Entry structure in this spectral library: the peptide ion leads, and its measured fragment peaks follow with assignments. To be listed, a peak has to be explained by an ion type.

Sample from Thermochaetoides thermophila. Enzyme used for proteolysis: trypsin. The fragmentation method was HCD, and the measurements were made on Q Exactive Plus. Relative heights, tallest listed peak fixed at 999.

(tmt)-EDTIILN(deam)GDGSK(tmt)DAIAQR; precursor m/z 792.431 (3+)
1574.835 (16) = y13
1461.748 (46) = y12
1346.718 (41) = y11
1201.613 (160) = b9
1174.678 (27) = y9
1086.581 (13) = b8
1037.057 (67) = b16²⁺
1029.564 (473) = b7
1009.041 (50) = y17²⁺
1001.541 (91) = b15²⁺
951.526 (142) = y16²⁺
944.996 (71) = b14²⁺
914.539 (180) = b6
909.479 (273) = b13²⁺
901.002 (37) = y15²⁺
851.965 (17) = b12²⁺
844.961 (81) = y14²⁺ isotope
844.460 (54) = y14²⁺
801.454 (334) = b5
787.919 (115) = y13²⁺
786.427 (141) = parent-H2O³⁺
731.377 (240) = y12²⁺
722.867 (27) = y12-NH3²⁺
722.377 (23) = y12-H2O²⁺
688.370 (302) = b4
673.864 (999) = y11²⁺
673.362 (70) = y6
670.361 (23) = b4-H2O
664.862 (16) = y11-H2O²⁺
660.378 (53) = a4
645.351 (37) = y10²⁺
617.346 (29) = int. DGSK(tmt)
587.839 (716) = y9²⁺
575.286 (143) = b3
558.335 (336) = y5
547.290 (14) = a3
515.812 (14) = y7²⁺
487.299 (18) = y4
474.238 (211) = b2
374.213 (40) = y3
359.212 (73) = b1
357.187 (30) = y3-NH3
331.216 (26) = a1
303.176 (25) = y2
286.151 (28) = y2-NH3
230.170 (162) = tag ion
200.103 (17) = int. AQ
175.118 (129) = y1
158.092 (14) = y1-NH3
Confidence: 0.99

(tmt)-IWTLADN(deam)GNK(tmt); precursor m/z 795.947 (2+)
1248.640 (295) = y9
1231.628 (30) = y9-H2O isotope
1230.624 (26) = y9-H2O
1215.622 (31) = b9
1102.573 (25) = b8 isotope
1101.577 (25) = b8
1062.561 (164) = y8
1044.553 (415) = b7
961.513 (185) = y7
929.528 (339) = b6
848.430 (270) = y6
830.423 (18) = y6-H2O
814.501 (156) = b5
787.441 (142) = parent-NH3²⁺
786.943 (131) = parent-H2O²⁺
786.505 (13) = a5
777.392 (192) = y5
743.465 (207) = b4
725.453 (59) = b4-H2O
715.471 (38) = a4
662.366 (481) = y4
645.339 (42) = y4-NH3
644.355 (20) = y4-H2O
630.380 (262) = b3
612.369 (44) = b3-H2O
602.388 (47) = a3
547.339 (999) = y3
529.333 (248) = b2
501.337 (55) = a2
490.318 (61) = y2
473.290 (16) = y2-NH3
376.274 (192) = y1
343.253 (580) = b1
315.258 (335) = a1
230.170 (840) = tag ion
159.091 (29) = W immonium
Confidence: 0.99

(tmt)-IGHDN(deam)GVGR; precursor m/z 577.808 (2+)
980.489 (74) = b8
923.480 (27) = b7
895.477 (25) = a7
824.409 (36) = b6
812.363 (212) = y8
767.387 (646) = b5
755.341 (48) = y7
749.375 (15) = b5-H2O
652.360 (466) = b4
618.283 (48) = y6
568.803 (135) = parent-H2O²⁺
537.333 (68) = b3
509.338 (35) = a3
503.256 (476) = y5
490.753 (25) = b8²⁺
486.226 (40) = y5-NH3
462.241 (35) = b7²⁺
425.141 (13) = int. GHDN(deam)
412.707 (86) = b6²⁺
406.685 (15) = y8²⁺
400.274 (69) = b2
388.229 (999) = y4
384.197 (17) = b5²⁺
371.203 (24) = y4-NH3
343.253 (160) = b1
331.208 (14) = y3
326.683 (11) = b4²⁺
315.258 (113) = a1
314.181 (14) = y3-NH3
232.140 (25) = y2
230.170 (218) = tag ion
215.113 (54) = y2-NH3
175.118 (102) = y1
158.092 (30) = y1-NH3
112.087 (23) = R-NH3 immonium
110.071 (10) = H immonium
Confidence: 0.99

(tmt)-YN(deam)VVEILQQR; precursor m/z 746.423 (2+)
1099.607 (434) = y9
1061.608 (267) = b7
984.581 (625) = y8
948.520 (481) = b6
885.514 (215) = y7
835.436 (703) = b5
807.442 (61) = a5
786.446 (186) = y6
737.415 (169) = parent-H2O²⁺
706.397 (158) = b4
657.404 (243) = y5
607.329 (287) = b3
579.332 (79) = a3
544.322 (79) = y4
508.259 (616) = b2
414.209 (72) = y3-NH3
393.232 (134) = b1
365.237 (174) = a1
286.150 (129) = y2-NH3
230.170 (999) = tag ion
175.119 (517) = y1
158.092 (106) = y1-NH3
136.075 (214) = Y immonium
102.055 (87) = E immonium
Confidence: 0.99

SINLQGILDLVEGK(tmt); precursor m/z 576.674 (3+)
1172.697 (17) = y9
1067.608 (19) = b10
1050.581 (21) = b10-NH3
1002.601 (56) = y7
954.522 (62) = b9
937.504 (36) = b9-NH3
936.513 (26) = b9-H2O
889.518 (57) = y6
839.496 (18) = b8
822.472 (21) = b8-NH3
774.492 (49) = y5
726.413 (71) = b7
709.388 (58) = b7-NH3
708.402 (44) = b7-H2O
661.407 (235) = y4
613.328 (41) = b6
596.305 (27) = b6-NH3
595.317 (53) = b6-H2O
562.338 (999) = y3
556.307 (33) = b5
544.329 (102) = y3-H2O
539.280 (15) = b5-NH3
538.296 (12) = b5-H2O
433.296 (690) = y2
428.250 (64) = b4
413.212 (28) = int. NLQG
412.253 (11) = int. LQGI
410.238 (24) = b4-H2O
400.254 (18) = a4
399.222 (24) = int. GILD
376.274 (165) = y1
356.191 (48) = int. NLQ
342.201 (41) = int. ILD
315.165 (129) = b3
299.170 (43) = int. LQG
284.195 (18) = int. GIL
272.667 (76) = y3-H2O²⁺
230.169 (70) = tag ion
229.117 (116) = int. LD
228.133 (48) = int. IN
217.152 (28) = y2²⁺
213.159 (14) = int. LV
201.123 (146) = b2
200.139 (34) = int. IN-CO
186.087 (11) = int. QG
185.165 (28) = int. LV-CO
183.112 (11) = b2-H2O
173.128 (211) = a2
171.112 (16) = int. GI
143.117 (13) = int. GI-CO
102.055 (28) = E immonium
101.071 (15) = Q immonium
Confidence: 0.99